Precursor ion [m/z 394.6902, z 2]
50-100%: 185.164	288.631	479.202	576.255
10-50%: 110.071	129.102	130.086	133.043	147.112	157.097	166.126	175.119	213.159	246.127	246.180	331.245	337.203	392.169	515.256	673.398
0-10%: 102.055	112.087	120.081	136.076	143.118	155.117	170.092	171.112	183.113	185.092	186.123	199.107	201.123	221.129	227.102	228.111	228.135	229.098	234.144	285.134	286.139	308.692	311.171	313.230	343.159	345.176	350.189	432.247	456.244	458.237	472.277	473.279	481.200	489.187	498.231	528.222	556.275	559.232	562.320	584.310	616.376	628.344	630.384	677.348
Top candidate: C(cam)LGGPER
Estimated probability: 0.98
Other contenders: none
Modified residues: carbamidomethylation on C1
Elemental formula: C31H53N11O11S
Theoretical neutral mass: 787.3647 Da
Mass error: +1.5 ppm
Intensity explained: 17%
Measured neutral mass: 787.366 Da
Marked peaks: y(5) = 515.256 | a(2) = 246.127 | y(1) = 175.119 | a(1) = 133.043 | y(4) = 458.237 | imm(E) = 102.055 | y(5)-NH3 = 498.231 | y(6) = 628.344 | imm(R-NH3) = 112.087

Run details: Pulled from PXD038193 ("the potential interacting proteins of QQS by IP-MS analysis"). Material from Arabidopsis thaliana was analysed. Sample conditions: material: anthers; time: flower stage 12-15; genotype: QQS overexpression (35S:QQS-GFP); extract: anti-GFP immunoprecipitation. The peptides come from proteins digested with trypsin. Measured on LTQ (HCD).